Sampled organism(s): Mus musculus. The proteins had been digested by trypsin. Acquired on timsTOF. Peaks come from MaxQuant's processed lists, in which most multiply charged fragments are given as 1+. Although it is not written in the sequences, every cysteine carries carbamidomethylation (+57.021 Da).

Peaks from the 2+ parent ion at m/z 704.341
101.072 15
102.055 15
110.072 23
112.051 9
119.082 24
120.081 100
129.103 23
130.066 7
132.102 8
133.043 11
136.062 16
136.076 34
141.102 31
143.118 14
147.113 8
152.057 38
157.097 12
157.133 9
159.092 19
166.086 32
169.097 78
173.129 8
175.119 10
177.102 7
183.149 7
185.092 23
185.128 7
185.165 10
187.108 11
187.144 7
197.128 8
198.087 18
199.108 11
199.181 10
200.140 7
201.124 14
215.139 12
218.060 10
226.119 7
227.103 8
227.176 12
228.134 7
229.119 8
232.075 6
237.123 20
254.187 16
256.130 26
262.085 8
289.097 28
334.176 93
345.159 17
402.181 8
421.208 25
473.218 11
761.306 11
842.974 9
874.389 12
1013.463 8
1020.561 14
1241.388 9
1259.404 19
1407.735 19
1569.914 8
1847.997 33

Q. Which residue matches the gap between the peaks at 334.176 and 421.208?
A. A gap of 87.032 fits serine (S), residue mass 87.032.

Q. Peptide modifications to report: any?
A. No modifications to list.

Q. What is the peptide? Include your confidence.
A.
#1 GCALQCAILSPAF, high

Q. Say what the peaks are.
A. 101.072 Q immonium, 120.081 F immonium, 133.043 C(cam) immonium, 166.086 y1, 218.060 b2, 237.123 y2, 256.130 int(SPA), 289.097 b3, 334.176 y3, 345.159 int(CAL), 402.181 b4, 421.208 y4, 473.218 int(CALQ), 761.306 b7, 874.389 b8

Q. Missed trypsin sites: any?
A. None.